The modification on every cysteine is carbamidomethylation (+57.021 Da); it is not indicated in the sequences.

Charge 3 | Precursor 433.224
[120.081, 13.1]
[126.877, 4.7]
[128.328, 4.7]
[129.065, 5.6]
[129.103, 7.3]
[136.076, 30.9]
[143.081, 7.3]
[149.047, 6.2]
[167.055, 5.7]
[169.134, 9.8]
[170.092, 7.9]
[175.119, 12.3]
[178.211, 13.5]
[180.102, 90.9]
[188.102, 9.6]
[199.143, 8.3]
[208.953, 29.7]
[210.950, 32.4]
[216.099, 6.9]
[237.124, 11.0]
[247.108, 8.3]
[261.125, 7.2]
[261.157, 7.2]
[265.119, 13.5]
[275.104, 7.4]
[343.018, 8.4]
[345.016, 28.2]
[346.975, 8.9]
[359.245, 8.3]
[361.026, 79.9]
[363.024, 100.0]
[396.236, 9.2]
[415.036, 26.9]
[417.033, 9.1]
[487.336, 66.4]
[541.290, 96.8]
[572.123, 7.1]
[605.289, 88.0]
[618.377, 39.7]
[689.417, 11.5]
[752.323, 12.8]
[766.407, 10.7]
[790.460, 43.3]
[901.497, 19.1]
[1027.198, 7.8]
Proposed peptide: NTYETAMAIRK
Estimated probability: 99%
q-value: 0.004
Residues the ladder does not order: N1-T2, Y3-E4, A8-K11
Assignments:
- y4, 487.34
- y5, 618.38
- y6, 689.42
- y7, 790.46
- b2, 216.10
- y1-H2O, 129.10
- y8-H2O, 901.50
- a2, 188.10
- immonium Y, 136.08

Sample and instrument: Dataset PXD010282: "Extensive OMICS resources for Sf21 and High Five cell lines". The study's record names Spodoptera frugiperda and Trichoplusia ni. Sample details: strain: High Five; material: cells; extract: tryptic peptides, high pH reversed-phase prefractionated; method: MaxQuant Andromeda peak list, HCD FTMS. The proteins underwent trypsin digestion. Peaks come from MaxQuant's processed lists, in which most multiply charged fragments are given as 1+.